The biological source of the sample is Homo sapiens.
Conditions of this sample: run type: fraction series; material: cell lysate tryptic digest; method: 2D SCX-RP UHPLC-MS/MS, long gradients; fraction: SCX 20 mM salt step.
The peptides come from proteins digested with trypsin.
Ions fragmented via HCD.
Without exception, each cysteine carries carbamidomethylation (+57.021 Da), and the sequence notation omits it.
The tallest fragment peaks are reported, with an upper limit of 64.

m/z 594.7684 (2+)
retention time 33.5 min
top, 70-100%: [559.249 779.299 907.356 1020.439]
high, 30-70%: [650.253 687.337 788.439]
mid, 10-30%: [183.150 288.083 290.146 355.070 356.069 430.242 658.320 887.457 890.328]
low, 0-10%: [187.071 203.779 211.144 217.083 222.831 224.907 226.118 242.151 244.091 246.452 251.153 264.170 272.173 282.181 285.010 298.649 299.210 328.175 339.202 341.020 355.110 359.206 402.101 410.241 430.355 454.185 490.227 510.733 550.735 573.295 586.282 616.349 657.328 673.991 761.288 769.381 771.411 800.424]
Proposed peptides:
- APLQQ[Deamidated]CAEDR	near certain
PTMs: deamidation on Q5
Monoisotopic mass: 1187.5241 Da
Protein's organism: Homo sapiens
Neutral mass: 1187.522 Da
Peak assignments: [(290.146, "y2+"), (490.227, "y4+"), (650.253, "y5+"), (779.299, "y6+"), (907.356, "y7+"), (454.185, "y7++"), (1020.439, "y8+"), (510.733, "y8++"), (559.249, "y9++"), (282.181, "b3+"), (410.241, "b4+"), (761.288, "y6-H2O+"), (890.328, "y7-NH3+"), (550.735, "y9-NH3++"), (264.170, "b3-H2O+"), (183.150, "PL-CO internal"), (211.144, "PL internal"), (242.151, "LQ internal"), (339.202, "PLQ internal")]